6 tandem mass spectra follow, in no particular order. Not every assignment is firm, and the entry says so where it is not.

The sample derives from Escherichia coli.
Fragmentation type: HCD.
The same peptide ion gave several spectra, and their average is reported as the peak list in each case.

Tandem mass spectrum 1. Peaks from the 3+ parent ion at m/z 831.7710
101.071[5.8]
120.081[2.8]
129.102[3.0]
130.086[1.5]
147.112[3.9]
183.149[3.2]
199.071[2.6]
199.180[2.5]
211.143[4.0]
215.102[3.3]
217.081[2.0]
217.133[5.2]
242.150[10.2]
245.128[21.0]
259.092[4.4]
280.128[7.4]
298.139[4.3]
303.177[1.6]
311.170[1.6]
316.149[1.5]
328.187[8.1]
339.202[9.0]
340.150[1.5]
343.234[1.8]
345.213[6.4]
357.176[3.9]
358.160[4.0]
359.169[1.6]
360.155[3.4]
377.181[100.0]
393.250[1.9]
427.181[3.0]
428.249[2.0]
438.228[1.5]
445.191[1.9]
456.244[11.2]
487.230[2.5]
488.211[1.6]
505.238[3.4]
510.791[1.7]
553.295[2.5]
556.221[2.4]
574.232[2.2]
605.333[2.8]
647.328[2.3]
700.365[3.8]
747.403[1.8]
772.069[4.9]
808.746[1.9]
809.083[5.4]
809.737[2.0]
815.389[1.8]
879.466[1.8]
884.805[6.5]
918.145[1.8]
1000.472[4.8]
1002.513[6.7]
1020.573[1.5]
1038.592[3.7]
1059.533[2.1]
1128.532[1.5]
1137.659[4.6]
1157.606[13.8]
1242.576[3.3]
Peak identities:
- 147.112: y1 +K
- 1000.472: y8
- 1128.532: y9 +Q
- 1038.592: b10
- 1137.659: b11 +V
- 129.102: y1-18
- 130.086: y1-17
- 1020.573: b10-18
- 510.791: b10-18(2+)
- 199.180: a2
- 101.071: imm. Q
- 120.081: imm. F
Likeliest peptide: LLDTRPAIGTVLN(deam)QGDYENFKK
Match probability: 60%
Runners-up: anything else (40%)

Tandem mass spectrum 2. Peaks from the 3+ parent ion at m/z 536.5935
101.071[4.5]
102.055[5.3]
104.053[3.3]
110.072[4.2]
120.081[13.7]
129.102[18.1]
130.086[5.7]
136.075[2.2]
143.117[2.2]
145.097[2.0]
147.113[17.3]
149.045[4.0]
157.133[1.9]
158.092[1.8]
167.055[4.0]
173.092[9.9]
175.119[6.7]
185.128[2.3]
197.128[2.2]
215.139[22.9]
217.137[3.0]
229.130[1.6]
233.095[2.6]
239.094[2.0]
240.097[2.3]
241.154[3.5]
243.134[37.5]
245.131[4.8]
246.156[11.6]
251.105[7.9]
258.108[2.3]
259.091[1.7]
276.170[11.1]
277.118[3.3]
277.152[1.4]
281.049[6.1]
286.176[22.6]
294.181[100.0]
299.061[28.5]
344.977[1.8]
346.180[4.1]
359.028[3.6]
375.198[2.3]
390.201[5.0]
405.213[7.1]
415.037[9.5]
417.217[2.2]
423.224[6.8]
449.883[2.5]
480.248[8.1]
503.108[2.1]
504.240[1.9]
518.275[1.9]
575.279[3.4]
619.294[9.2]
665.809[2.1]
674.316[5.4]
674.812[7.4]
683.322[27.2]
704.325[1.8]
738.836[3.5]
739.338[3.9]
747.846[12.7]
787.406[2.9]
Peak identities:
- 175.119: y1 +R
- 246.156: y2 +A
- 375.198: y3 +E
- 504.240: y4 +E
- 575.279: y5 +A
- 704.325: y6 +E
- 480.248: y8(2+) +RV
- 619.294: y10(2+) +YD
- 683.322: y11(2+) +Q
- 747.846: y12(2+) +E
- 243.134: b2 +LE
- 158.092: y1-17
- 229.130: y2-17
- 674.316: y11-18(2+)
- 674.812: y11-17(2+)
- 738.836: y12-18(2+)
- 739.338: y12-17(2+)
- 215.139: a2
- 101.071: imm. Q
- 102.055: imm. E
- 136.075: imm. Y
Likeliest peptide: LEQYDRVEAEEAR
Match probability: 99%
Runners-up: none in contention
Intensity explained: 34%
Backbone bonds with an ion: 10 of 12
From protein: RNA polymerase sigma factor RpoD (rpoD, P00579)
Order taken from the database: Y4-D5, R6-V7

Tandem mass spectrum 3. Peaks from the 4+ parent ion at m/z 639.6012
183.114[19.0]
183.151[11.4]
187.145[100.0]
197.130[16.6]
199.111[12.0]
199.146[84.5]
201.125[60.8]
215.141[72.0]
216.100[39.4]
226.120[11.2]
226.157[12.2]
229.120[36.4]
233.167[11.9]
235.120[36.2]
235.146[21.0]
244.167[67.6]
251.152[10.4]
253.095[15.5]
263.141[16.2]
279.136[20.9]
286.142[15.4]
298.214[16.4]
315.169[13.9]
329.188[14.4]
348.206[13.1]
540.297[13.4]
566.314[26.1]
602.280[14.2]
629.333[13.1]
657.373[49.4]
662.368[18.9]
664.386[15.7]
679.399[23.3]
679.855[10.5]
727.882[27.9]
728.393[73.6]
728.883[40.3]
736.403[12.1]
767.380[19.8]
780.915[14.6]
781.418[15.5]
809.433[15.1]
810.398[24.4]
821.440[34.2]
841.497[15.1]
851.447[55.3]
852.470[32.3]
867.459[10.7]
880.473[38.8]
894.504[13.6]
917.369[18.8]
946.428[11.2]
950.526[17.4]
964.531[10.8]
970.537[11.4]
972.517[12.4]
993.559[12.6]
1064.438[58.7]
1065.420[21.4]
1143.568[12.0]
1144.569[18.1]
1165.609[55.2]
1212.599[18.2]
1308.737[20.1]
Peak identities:
- 657.373: y5
- 329.188: y5(2+)
- 841.497: y7 +LA
- 970.537: y8 +E
- 1308.737: y11 +PQL
- 780.915: y13(2+) +HD
- 229.120: b2 +LD
- 201.125: a2
- 852.470: p(3+)
- 298.214: internal-AIL
- 781.418: y13(2+) M+1
Likeliest peptide: LDLENAILIHDPQLELAPQREK
Match probability: 90%
Runners-up: none in contention
Intensity explained: 17%
Backbone bonds with an ion: 6 of 21
From protein: CDP-diacylglycerol--serine O-phosphatidyltransferase PssA (pssA, P23830)
Order taken from the database: L1-D2, L3-I9, H10-D11, P12-L14, L16-A17, P18-K22

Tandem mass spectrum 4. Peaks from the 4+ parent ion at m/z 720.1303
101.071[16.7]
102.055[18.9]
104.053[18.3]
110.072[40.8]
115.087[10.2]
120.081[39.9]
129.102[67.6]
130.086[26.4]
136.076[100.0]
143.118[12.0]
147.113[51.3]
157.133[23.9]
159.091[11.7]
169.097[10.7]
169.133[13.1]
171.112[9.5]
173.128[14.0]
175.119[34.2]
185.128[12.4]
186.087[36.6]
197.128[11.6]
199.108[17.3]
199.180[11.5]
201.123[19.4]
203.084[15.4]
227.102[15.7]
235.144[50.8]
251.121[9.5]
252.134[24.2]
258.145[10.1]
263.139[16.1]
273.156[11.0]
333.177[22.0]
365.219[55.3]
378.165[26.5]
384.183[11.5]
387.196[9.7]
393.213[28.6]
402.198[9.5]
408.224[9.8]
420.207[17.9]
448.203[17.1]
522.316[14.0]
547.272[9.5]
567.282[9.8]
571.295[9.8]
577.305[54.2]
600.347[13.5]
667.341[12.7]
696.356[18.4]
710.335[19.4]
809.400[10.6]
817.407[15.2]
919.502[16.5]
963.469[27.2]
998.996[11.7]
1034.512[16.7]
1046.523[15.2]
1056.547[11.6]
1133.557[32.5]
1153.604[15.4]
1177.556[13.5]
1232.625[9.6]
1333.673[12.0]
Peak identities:
- 147.113: y1 +K
- 963.469: y9
- 235.144: b4(2+)
- 129.102: y1-18
- 130.086: y1-17
- 101.071: imm. Q
- 102.055: imm. E
- 110.072: imm. H
- 120.081: imm. F
Likeliest peptide: KPKDPLTNAETEQLVHISPAEFDAVK
Match probability: 60%
Runners-up: anything else (40%)

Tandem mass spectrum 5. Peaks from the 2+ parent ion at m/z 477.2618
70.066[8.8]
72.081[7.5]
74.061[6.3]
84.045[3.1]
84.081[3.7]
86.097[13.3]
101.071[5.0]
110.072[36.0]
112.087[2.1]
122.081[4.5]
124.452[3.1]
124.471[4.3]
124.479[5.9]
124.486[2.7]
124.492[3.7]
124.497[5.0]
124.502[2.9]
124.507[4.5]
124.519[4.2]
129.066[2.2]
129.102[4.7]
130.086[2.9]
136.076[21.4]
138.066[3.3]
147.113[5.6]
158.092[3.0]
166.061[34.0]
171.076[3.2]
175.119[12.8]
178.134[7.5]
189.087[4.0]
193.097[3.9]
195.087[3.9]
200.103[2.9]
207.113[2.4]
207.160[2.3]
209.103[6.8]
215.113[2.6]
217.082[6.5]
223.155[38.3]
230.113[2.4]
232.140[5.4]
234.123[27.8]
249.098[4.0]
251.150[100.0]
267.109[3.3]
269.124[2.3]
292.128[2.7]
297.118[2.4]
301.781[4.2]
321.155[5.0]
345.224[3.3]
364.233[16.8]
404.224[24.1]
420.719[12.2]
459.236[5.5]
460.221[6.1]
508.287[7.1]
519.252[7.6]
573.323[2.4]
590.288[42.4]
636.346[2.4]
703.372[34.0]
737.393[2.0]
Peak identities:
- 175.119: y1 +R
- 232.140: y2 +G
- 404.224: y4 +AT
- 519.252: y5 +D
- 590.288: y6 +A
- 703.372: y7 +I
- 420.719: y8(2+) +H
- 251.150: b2 +LH
- 364.233: b3 +I
- 158.092: y1-17
- 215.113: y2-17
- 223.155: a2
- 230.113: internal-ATG
- 74.061: imm. T
- 86.097: imm. L/I
- 110.072: imm. H
- 112.087: imm. R-17
Likeliest peptide: LHIADATGR
Match probability: 99%
Runners-up: none in contention
Intensity explained: 57%
Backbone bonds with an ion: 7 of 8
From protein: Broad specificity amino-acid racemase YgeA (ygeA, P03813)
Order taken from the database: A6-T7

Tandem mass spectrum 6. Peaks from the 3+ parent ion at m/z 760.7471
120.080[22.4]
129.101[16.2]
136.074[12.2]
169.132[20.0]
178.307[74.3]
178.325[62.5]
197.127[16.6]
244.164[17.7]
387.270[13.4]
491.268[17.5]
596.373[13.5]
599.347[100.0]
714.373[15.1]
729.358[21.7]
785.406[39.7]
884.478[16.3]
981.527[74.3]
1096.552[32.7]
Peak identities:
- 387.270: y3 +LVR
- 599.347: y5 +PD
- 714.373: y6 +D
- 785.406: y7 +A
- 884.478: y8 +V
- 981.527: y9 +P
- 491.268: y9(2+)
- 1096.552: y10 +D
- 596.373: b7
- 169.132: internal-PV-28
- 197.127: internal-PV
Likeliest peptide: LGLGVGVIASM(ox)AVDPVADPDLVR
Match probability: 90%
Runners-up: none in contention
Intensity explained: 61%
Backbone bonds with an ion: 8 of 22
From protein: HTH-type transcriptional regulator CysB (cysB, P0A9F3)
Order taken from the database: L1-V7, I8-V13, P19-D20, L21-R23